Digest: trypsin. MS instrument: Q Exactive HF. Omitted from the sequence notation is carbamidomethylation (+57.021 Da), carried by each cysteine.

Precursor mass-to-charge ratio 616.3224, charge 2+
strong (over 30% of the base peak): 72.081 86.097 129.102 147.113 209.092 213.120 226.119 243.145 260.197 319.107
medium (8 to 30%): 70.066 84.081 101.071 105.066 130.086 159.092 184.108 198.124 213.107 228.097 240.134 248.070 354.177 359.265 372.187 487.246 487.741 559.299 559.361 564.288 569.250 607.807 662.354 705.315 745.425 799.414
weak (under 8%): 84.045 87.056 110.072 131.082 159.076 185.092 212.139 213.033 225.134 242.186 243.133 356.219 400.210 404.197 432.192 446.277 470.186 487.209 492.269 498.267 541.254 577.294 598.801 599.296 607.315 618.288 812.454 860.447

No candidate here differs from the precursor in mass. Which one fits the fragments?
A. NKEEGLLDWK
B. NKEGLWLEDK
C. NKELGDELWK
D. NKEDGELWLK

D = NKEDGELWLK. For the b and y ions, the match counts are 5 for A, 5 for B, 6 for C and 9 for D.

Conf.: secure, 99%
Fragment ions:
84.045 immonium E-H2O
84.081 immonium K-NH3
86.097 immonium L/I
87.056 a1
129.102 y1-H2O
130.086 y1-NH3
147.113 y1
159.092 immonium W
225.134 b2-H2O
226.119 b2-NH3
242.186 y2-H2O
243.133 int(EL)
243.145 b2
260.197 y2
354.177 b3-H2O
372.187 b3
446.277 y3
470.186 b4-NH3
559.299 y9++
559.361 y4
607.315 precursor-H2O++
607.807 precursor-NH3++
745.425 y6
860.447 y7